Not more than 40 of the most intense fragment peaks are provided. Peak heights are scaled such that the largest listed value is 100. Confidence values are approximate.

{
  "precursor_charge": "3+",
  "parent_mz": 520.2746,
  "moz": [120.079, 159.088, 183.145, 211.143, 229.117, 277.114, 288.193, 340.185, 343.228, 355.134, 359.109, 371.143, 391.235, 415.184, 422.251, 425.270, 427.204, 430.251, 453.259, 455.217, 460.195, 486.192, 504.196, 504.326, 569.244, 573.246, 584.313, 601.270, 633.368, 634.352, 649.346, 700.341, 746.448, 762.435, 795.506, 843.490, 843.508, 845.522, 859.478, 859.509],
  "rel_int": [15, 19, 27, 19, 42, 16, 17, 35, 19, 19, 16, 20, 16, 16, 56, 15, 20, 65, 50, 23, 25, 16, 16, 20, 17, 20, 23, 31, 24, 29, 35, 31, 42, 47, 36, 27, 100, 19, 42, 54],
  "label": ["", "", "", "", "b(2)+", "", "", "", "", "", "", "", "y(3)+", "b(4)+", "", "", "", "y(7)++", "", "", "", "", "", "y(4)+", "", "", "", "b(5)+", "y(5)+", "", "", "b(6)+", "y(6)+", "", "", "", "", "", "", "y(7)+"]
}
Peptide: LDEGWVP[+15.9949]LEIMIK (75%) or LDEGW[+15.9949]VPLEIMIK (20%)
The fragments leave the site open.

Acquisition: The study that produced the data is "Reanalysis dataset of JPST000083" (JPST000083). Organism(s): Homo sapiens. iPSC protein digest analysed without prefractionation on a two-meter monolithic silica C18 capillary column coupled to a TripleTOF 5600; data searched with ProteinPilot, X!Tandem and Comet against UniProt/Swiss-Prot human. The sample: strain: 414C2 induced pluripotent stem cell line; material: cells. Proteins were proteolysed with trypsin. Measured on TripleTOF 5600.